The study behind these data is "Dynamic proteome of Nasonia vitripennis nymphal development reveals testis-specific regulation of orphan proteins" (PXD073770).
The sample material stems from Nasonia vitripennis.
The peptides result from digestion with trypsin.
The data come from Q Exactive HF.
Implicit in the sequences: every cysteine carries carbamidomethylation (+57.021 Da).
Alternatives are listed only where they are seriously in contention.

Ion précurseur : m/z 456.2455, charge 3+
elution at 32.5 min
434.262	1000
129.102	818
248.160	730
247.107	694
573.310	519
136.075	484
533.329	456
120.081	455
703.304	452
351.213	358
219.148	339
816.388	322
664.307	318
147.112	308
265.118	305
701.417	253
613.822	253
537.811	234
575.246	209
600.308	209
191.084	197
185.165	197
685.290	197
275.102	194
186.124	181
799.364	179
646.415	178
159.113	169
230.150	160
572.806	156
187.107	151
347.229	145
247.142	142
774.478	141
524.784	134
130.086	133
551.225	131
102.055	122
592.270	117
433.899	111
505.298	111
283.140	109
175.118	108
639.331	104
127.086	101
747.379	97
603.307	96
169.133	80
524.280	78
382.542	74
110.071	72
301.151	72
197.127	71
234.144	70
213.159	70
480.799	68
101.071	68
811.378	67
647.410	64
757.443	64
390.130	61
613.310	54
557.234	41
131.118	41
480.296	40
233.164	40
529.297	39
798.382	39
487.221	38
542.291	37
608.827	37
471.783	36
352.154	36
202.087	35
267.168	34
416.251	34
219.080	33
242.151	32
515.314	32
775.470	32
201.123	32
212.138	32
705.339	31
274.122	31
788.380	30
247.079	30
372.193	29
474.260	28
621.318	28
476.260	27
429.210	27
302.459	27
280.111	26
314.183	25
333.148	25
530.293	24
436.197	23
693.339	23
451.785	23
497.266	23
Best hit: EYDGKQLVSVTK
Certainty: 99%
Molecular formula: C60H99N15O21 | Mass error: +0.5 ppm | Explained intensity: 53% | Cleavages seen: 10 of 11 | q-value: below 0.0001 | Protein match: Heat shock protein 83 (A0A7M7GKI1) | Residues: 527-538 | Precursor neutral mass: 1365.715 Da | Residues the ladder does not order: E1-Y2
Fragment assignments: {"101.071": "immonium Q", "102.055": "a1", "129.102": "y1-H2O", "130.086": "y1-NH3", "136.075": "immonium Y", "147.112": "y1", "159.113": "int VS-CO", "185.165": "int LV-CO", "186.124": "int GK", "187.107": "int VS", "201.123": "int VT", "213.159": "int LV", "230.150": "y2-H2O", "242.151": "int QL", "248.160": "y2", "265.118": "a2", "267.168": "y5++", "275.102": "b2-H2O", "301.151": "int DGK", "314.183": "int GKQ", "347.229": "y3", "352.154": "b6-H2O++", "390.130": "b3-H2O", "416.251": "y4-H2O", "429.210": "int DGKQ", "434.262": "y4", "451.785": "y8++", "471.783": "y9-NH3++", "480.296": "y9++", "515.314": "y5-H2O", "529.297": "y10-NH3++", "533.329": "y5", "537.811": "y10++", "575.246": "b5-H2O", "646.415": "y6", "703.304": "b6-H2O", "757.443": "y7-NH3", "774.478": "y7", "816.388": "b7-H2O"}